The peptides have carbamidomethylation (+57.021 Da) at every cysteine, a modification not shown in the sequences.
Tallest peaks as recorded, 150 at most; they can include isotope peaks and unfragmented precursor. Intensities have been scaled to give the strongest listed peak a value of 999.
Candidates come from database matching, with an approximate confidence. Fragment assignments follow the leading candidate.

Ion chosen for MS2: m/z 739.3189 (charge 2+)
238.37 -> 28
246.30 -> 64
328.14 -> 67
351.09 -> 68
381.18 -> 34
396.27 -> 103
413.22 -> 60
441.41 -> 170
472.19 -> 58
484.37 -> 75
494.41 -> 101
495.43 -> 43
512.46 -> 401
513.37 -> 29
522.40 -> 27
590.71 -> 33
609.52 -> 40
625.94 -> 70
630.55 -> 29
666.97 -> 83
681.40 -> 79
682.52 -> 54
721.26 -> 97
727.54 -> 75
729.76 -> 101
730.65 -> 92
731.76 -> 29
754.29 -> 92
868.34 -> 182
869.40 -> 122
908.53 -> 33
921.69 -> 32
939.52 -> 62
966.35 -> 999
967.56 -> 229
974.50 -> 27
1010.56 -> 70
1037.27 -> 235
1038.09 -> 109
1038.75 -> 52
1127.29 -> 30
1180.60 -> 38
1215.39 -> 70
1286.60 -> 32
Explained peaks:
  246.30 y2 +AR
  472.19 y4 +PE
  754.29 y6 +DS[Phospho]
  966.35 y8 +PD
  1037.27 y9 +A
  625.94 y12++ +AAA
  441.41 b6
  512.46 b7 +A
  609.52 b8 +P
  868.34 y8-H3PO4
  939.52 y9-H3PO4
  1010.56 y10-H3PO4
  494.41 b7-H2O
  908.53 b11-H3PO4
  413.22 a6
  495.43 b7-H2O M+1
  513.37 b7 M+1
  1038.09 y9 M+1
Possible peptides:
1. LGGAAAAPDDS[Phospho]PEAR 0.99
Formula: C57H93N18O26P | Theoretical neutral mass: 1476.6246 Da | Intensity explained: 62%

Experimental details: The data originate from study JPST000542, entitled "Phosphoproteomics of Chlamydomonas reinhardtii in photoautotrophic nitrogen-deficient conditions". For digestion, trypsin was used. Spectra from LTQ Orbitrap. Low-resolution MS/MS; allow 0.5 m/z on fragment masses.